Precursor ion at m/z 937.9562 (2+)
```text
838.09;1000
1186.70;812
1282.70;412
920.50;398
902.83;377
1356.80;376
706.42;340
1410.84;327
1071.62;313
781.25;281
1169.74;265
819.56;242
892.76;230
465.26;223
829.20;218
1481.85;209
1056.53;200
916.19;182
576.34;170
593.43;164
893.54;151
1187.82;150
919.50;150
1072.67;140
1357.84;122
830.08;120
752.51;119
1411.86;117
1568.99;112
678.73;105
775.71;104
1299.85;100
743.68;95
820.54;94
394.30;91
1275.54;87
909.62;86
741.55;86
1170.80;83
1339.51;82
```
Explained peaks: 394.30 [y3 +SC[Carbamidomethyl]K], 465.26 [y4 +A], 593.43 [y5 +Q], 706.42 [y6 +L], 819.56 [y7 +I], 1071.62 [y9 +HD], 1186.70 [y10 +D], 1299.85 [y11 +I], 1356.80 [y12 +G], 752.51 [y13++ +F], 781.25 [y14++ +G], 838.09 [y15++ +N], 576.34 [b6], 1056.53 [b10], 1169.74 [b11 +I], 1282.70 [b12 +L], 1410.84 [b13 +Q], 1481.85 [b14 +A], 741.55 [b14++], 1568.99 [b15 +S], 743.68 [y13-H2O++], 829.20 [y15-H2O++], 820.54 [y7 isotope], 1072.67 [y9 isotope], 1170.80 [b11 isotope], 1187.82 [y10 isotope], 1357.84 [y12 isotope], 1411.86 [b13 isotope]
Call: TVNGFGIDHDILQASC[Carbamidomethyl]K [secure]
Molecular formula: C80H127N23O27S
Theoretical neutral mass: 1873.8992 Da
Precursor error: -0.7 ppm
Intensity explained: 77%
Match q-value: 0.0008
From protein: 2-isopropylmalate synthase (leuA, A6QIQ3)
Protein positions: 474-490
Precursor neutral mass: 1873.898 Da
Residues whose order the peaks leave open: T1-V2, H9-D10, C16-K17

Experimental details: In terms of species, the sample is from Staphylococcus aureus subsp. aureus str. Newman. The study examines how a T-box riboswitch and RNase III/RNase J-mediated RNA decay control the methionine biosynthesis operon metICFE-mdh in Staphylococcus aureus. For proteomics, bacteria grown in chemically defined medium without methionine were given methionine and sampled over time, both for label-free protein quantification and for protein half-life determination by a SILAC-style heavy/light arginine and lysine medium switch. The sample: strain: Newman; material: cells; medium: chemically defined medium without methionine; treatment: methionine addition after methionine deprivation; dose: 10 mM methionine. Digestion enzyme: trypsin. Fragments were measured at unit resolution, so match them within 0.5 m/z.